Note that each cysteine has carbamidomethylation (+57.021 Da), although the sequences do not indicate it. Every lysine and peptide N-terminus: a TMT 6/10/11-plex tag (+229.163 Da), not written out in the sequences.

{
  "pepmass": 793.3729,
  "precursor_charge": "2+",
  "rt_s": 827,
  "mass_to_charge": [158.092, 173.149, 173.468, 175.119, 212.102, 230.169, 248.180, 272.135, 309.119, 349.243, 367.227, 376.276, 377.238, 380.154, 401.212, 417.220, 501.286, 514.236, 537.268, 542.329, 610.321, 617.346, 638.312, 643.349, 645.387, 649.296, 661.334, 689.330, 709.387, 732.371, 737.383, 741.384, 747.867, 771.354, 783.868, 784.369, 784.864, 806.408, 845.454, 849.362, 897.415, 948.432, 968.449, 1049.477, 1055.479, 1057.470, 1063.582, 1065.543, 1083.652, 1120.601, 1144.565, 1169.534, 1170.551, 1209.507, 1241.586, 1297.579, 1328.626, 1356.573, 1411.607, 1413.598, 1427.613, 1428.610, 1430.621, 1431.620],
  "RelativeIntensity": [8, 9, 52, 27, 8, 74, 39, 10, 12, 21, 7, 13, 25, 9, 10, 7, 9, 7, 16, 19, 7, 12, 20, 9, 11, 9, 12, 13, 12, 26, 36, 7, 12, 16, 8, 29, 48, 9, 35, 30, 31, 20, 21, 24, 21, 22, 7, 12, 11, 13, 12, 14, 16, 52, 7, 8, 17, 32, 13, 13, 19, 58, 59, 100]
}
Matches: {"FCTVCASNQNR": "near certain"}
Mods: only the fixed ones | Explained intensity: 43% | Cleavages seen: 10 of 10 | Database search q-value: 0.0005 | Protein match: RNA polymerase II subunit A C-terminal domain phosphatase SSU72 (CTHT_0060370, G0SF07) | Residues: 36-46 | Species: Chaetomium thermophilum | Precursor neutral mass: 1584.731 Da
Fragment matches:
m/z 158.092: y1-NH3
m/z 175.119: y1
m/z 230.169: intact tag
m/z 272.135: y2-NH3
m/z 349.243: a1
m/z 377.238: b1
m/z 417.220: y3
m/z 514.236: y4-NH3
m/z 537.268: b2
m/z 610.321: a3
m/z 638.312: b3
m/z 689.330: y6
m/z 709.387: a4
m/z 737.383: b4
m/z 784.369: parent-H2O 2+
m/z 784.864: parent-NH3 2+
m/z 849.362: y7
m/z 897.415: b5
m/z 948.432: y8
m/z 968.449: b6
m/z 1049.477: y9
m/z 1055.479: b7
m/z 1169.534: b8
m/z 1209.507: y10
m/z 1297.579: b9

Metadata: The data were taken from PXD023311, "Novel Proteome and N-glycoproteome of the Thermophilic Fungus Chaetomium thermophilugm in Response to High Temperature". The biological material was derived from Thermochaetoides thermophila. Peptides were produced with trypsin as the protease. Mass spectrometer: Q Exactive Plus. Fragmentation method: HCD.